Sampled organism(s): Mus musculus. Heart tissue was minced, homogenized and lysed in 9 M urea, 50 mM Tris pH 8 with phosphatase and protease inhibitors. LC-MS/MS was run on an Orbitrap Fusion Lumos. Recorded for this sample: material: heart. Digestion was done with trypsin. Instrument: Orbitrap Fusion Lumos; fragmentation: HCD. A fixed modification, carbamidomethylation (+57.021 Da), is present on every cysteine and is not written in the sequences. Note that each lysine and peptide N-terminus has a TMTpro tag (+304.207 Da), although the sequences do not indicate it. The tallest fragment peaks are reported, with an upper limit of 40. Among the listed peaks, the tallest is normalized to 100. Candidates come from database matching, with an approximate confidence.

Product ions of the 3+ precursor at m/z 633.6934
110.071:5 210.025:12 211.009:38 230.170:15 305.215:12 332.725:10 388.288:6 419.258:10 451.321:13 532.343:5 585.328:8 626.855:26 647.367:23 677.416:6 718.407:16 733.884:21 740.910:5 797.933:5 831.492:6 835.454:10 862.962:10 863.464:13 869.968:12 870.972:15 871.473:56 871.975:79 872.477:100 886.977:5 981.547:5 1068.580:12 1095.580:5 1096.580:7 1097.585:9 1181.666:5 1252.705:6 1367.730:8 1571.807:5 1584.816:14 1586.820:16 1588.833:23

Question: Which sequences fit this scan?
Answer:
1. NIDALSGMEGRK - 99%

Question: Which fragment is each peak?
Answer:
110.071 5 none
210.025 12 none
211.009 38 none
230.170 15 none
305.215 12 tag ion
332.725 10 y3 2+
388.288 6 none
419.258 10 b1
451.321 13 y1
532.343 5 b2
585.328 8 none
626.855 26 y9 2+
647.367 23 b3
677.416 6 none
718.407 16 b4
733.884 21 none
740.910 5 y11 2+
797.933 5 none
831.492 6 b5
835.454 10 none
862.962 10 none
863.464 13 none
869.968 12 none
870.972 15 none
871.473 56 none
871.975 79 none
872.477 100 none
886.977 5 none
981.547 5 y6
1068.580 12 y7
1095.580 5 none
1096.580 7 none
1097.585 9 none
1181.666 5 y8
1252.705 6 y9
1367.730 8 y10
1571.807 5 none
1584.816 14 none
1586.820 16 none
1588.833 23 none